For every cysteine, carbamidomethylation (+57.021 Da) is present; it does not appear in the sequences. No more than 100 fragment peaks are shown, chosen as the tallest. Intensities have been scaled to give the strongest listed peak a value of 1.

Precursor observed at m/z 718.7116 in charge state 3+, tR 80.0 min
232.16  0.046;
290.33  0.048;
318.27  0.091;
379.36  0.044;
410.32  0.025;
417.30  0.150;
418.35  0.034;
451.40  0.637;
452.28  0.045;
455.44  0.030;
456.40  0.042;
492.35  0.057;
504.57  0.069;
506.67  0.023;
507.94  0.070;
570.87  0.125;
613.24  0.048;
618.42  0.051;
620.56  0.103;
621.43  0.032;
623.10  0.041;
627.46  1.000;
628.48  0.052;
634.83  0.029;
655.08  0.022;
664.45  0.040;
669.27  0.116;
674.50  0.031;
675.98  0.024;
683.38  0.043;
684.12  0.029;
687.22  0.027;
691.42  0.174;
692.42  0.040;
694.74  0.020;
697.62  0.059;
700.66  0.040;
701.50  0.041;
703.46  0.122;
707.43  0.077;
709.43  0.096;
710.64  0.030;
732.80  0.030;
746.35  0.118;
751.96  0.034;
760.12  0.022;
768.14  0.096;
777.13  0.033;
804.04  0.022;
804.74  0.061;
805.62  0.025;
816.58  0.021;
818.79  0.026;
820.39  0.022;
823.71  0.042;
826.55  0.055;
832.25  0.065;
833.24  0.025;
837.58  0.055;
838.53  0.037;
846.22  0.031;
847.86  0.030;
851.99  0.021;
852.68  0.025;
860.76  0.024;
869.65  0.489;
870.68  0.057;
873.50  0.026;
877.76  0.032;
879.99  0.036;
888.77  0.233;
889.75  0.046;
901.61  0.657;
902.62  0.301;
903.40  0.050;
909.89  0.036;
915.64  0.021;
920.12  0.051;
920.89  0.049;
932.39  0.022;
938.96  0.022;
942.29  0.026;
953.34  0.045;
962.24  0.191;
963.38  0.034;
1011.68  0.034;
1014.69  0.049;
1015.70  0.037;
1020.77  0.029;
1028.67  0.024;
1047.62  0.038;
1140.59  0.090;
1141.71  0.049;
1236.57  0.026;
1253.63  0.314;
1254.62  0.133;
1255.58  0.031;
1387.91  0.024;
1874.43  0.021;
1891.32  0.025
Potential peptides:
- M(ox)GLVSCGPPPQLPLAQIFGR | confident
Mods: oxidation on M1
Molecular formula: C96H156N26O26S2
Calculated mass: 2153.1126 Da
Mass error: +0.2 ppm
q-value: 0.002
Protein match: Brevican core protein (Bcan, Q61361)
Residues: 786-805
Protein's organism: Mus musculus
Order taken from the database: M1-L3, S5-C6, G7-P8, P9-Q11, G19-R20
Fragment annotation: y(2) 232.16, b(3) 318.27, y(3) 379.36, b(4) 417.30, b(4) iso1 418.35, y(8) 2+ 451.40, y(4) 492.35, y(9) 2+ 507.94, b(11) 2+ 570.87, b(12)-H2O 2+ 618.42, y(11) 2+ or y(5) 620.56, b(12) 2+ 627.46, b(6) 664.45, y(12) 2+ 669.27, b(13) 2+ 675.98, y(6) 691.42, y(6) iso1 692.42, b(7)-H2O 703.46, y(14) 2+ 746.35, b(15) 2+ 768.14, y(16) 2+ 869.65, b(17) 2+ 888.77, y(8) 901.61, y(8) iso1 902.62, b(18) 2+ 962.24, y(9) 1014.69, y(9) iso1 1015.70, b(11) 1140.59, b(11) iso1 1141.71, b(12) 1253.63, b(12) iso1 1254.62

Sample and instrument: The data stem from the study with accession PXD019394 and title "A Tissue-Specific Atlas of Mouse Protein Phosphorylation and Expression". The sample was taken from Mus musculus. The sample: run type: fraction series; material: brain; extract: whole proteome, in-gel tryptic digest; fraction: 3. Peptides were produced with trypsin as the protease. Instrument: LTQ Orbitrap; fragmentation: CID. Fragment tolerance: 0.5 m/z.